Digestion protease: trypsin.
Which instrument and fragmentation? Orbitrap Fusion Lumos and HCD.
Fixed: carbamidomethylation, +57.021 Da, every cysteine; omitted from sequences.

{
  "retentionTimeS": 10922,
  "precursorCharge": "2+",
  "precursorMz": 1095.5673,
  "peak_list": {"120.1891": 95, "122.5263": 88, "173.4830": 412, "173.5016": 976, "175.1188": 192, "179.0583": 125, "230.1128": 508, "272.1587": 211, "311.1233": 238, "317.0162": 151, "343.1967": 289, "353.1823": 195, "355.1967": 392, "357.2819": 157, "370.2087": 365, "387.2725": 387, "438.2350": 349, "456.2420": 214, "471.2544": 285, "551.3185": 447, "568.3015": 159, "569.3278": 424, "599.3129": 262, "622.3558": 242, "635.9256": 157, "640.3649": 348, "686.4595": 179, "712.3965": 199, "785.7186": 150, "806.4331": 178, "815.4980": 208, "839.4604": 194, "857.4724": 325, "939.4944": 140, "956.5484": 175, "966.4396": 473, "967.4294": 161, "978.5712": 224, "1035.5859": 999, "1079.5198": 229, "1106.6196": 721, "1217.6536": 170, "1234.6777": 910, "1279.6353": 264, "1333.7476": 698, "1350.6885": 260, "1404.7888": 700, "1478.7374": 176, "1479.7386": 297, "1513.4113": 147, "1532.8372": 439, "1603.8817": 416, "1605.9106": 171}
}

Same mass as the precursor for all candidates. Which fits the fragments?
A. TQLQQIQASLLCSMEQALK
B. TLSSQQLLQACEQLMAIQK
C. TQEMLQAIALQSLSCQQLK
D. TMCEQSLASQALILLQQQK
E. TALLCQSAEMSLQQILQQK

The answer is A, TQLQQIQASLLCSMEQALK. Matched ions (b and y): 9 for A, 0 for B, 1 for C, 0 for D and 0 for E.

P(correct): 99%
Explained peaks: 230.1128 is b2; 343.1967 is b3; 471.2544 is b4; 599.3129 is b5; 712.3965 is b6; 966.4396 is y8; 1079.5198 is y9; 1279.6353 is y11; 1478.7374 is y13; 1479.7386 is y13 13C
Probably mixed in: TGLTTLAQAVQAGYEVTVLVR (2+), giving 175.1188 is y1; 272.1587 is b3; 387.2725 is y3; 815.4980 is y7; 857.4724 is b9; 1035.5859 is y9; 1106.6196 is y10; 1234.6777 is y11; 1333.7476 is y12; 1404.7888 is y13; 1532.8372 is y14; 1603.8817 is y15